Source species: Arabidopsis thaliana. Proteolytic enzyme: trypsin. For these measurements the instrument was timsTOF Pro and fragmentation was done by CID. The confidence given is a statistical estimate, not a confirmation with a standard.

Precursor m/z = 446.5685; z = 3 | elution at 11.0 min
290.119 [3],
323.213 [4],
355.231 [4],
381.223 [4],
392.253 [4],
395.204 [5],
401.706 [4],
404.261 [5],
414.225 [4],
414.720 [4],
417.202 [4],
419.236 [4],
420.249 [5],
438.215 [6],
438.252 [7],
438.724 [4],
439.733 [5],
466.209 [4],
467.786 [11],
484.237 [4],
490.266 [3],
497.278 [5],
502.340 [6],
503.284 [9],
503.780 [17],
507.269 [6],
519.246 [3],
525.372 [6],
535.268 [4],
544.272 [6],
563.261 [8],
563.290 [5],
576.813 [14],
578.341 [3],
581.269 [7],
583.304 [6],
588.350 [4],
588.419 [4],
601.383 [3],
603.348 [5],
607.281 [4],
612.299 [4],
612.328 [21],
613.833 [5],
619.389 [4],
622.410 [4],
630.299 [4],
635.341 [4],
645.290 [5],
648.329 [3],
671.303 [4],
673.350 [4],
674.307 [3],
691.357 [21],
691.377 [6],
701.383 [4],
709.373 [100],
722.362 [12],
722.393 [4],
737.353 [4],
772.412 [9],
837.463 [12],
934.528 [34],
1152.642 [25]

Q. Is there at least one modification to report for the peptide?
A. No, none.

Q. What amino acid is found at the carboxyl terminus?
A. K = lysine.

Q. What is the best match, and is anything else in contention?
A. GGAFAPKPSSGPHK (very high)

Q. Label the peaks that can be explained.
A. 323.213: internal PKP | 381.223: y(3) | 419.236: y(8)²⁺ | 438.252: y(4) | 497.278: internal PKPSS | 503.284: y(10)²⁺ | 507.269: y(5)-H2O | 519.246: b(12)-NH3²⁺ | 563.261: internal PSSGPH | 576.813: y(11)²⁺ | 612.299: y(6) | 612.328: y(12)²⁺ | 691.357: y(7)-H2O | 709.373: y(7) | 837.463: y(8) | 934.528: y(9) | 1152.642: y(11)

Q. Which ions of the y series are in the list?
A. y3, y4, y6, y7, y8, y9, y10, y11 and y12.

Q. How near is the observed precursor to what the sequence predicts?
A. m/z (calc) = 446.5702; error = -3.8 ppm.